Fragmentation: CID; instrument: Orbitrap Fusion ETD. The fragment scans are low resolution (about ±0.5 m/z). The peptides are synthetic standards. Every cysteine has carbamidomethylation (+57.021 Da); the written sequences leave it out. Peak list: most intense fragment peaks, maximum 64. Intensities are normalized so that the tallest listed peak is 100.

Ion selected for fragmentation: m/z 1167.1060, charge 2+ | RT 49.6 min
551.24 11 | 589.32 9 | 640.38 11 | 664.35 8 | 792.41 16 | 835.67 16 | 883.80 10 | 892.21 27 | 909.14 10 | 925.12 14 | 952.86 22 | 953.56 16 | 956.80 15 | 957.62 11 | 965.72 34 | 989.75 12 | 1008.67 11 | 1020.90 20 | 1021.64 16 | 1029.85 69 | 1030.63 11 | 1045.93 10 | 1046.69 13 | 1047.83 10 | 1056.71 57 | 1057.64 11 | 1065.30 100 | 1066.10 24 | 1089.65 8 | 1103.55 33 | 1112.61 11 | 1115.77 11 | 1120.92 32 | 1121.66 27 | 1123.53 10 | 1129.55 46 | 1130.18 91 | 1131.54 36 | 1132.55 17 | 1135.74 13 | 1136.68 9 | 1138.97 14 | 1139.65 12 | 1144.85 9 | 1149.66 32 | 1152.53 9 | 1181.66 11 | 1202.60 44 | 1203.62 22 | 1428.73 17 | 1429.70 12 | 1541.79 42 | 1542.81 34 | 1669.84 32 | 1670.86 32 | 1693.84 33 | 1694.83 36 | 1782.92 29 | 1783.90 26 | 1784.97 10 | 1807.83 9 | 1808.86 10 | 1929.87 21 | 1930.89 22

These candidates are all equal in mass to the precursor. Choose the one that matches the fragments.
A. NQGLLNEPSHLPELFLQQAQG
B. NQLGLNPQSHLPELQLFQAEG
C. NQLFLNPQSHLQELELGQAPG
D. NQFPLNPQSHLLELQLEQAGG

Candidate B.

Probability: 90%
Ions assigned: 1065.30 b19(2+), 1129.55 b20(2+), 1202.60 b11, 1541.79 b14, 1131.54 y10, 1694.83 y15 iso1, 965.72 b17(2+), 1542.81 b14 iso1, 1693.84 y15, 1670.86 b15 iso1, 1669.84 b15, 1782.92 b16, 1783.90 b16 iso1, 1203.62 b11 iso1, 1930.89 b17 iso1, 1929.87 b17, 1132.55 y10 iso1, 1428.73 b13, 792.41 y7, 989.75 y18(2+), 1429.70 b13 iso1, 551.24 y5, 640.38 b6, 1808.86 y16 iso1, 1045.93 y19(2+), 1807.83 y16, 1089.65 b10, 664.35 y6